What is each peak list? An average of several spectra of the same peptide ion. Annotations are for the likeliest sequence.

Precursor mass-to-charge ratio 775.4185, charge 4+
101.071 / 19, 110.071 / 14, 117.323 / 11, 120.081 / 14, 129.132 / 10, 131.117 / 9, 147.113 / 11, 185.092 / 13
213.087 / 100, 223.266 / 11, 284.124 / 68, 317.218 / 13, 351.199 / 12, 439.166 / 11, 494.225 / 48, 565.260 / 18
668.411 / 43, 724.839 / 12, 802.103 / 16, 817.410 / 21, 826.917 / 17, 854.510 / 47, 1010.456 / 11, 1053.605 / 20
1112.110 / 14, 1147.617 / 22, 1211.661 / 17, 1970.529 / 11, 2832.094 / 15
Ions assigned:
ion	m/z
immonium Q	101.071
immonium H	110.071
immonium F	120.081
y1+	147.113
internal PDA	284.124
y3+	317.218
b5+	494.225
b6+	565.260
y6+	668.411
y8+	854.510
y10+	1053.605
Top hit: Q(pyro)GLPDAIQAEVFLHLTESLAQSVTHIAVK [0.90]
Monoisotopic mass: 3097.6448 Da
Bond coverage: 7 of 28
Protein's organism: Escherichia coli
Order not shown by the fragments: Q1-D5, I7-L19, A20-Q21, S22-V23, T24-I26, A27-V28

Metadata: The sample derives from Escherichia coli. MS2 fragmentation method: HCD.